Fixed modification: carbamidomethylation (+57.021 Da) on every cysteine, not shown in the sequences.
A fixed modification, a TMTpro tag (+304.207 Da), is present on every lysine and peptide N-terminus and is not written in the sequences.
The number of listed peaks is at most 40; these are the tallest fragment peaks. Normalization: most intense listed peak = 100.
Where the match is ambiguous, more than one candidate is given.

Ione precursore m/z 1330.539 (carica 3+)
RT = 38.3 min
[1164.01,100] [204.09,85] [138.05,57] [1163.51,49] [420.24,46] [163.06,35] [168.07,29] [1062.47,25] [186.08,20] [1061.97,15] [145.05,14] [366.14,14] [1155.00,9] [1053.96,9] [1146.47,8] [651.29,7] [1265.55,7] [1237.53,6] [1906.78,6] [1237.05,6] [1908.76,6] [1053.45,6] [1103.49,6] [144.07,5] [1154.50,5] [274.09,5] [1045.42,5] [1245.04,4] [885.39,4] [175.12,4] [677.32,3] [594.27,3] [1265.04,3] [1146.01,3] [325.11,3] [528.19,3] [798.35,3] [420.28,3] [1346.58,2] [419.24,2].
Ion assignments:
175.12 y1
594.27 y5
651.29 y6
798.35 y7
885.39 y8
1045.42 y9
1146.47 y10
420.24 b1
677.32 b3
138.05 ox HexNAc fragment
144.07 ox HexNAc fragment
168.07 ox HexNAc-2H2O
186.08 ox HexNAc-H2O
204.09 ox HexNAc
366.14 ox HexHexNAc
528.19 ox Hex2HexNAc
1061.97 Y0++
1163.51 Y1++
1265.04 Y2++
1062.47 Y0++ iso1
1164.01 Y1++ iso1
1265.55 Y2++ iso1
Best hit: DPCSNVTCSFGSTCAR plus an N-glycan near 1867 Da; its composition is open (90%)
Measured neutral mass: 3988.595 Da

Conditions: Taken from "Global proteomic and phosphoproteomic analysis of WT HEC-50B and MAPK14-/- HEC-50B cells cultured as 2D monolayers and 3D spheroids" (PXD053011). Species: Homo sapiens. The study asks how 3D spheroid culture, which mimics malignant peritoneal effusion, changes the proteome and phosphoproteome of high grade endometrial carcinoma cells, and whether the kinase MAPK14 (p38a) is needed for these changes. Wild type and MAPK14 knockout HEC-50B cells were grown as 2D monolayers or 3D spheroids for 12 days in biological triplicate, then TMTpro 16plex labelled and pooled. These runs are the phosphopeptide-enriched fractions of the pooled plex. Protein cleavage by trypsin. Data were collected with HCD fragmentation on Orbitrap Exploris 480.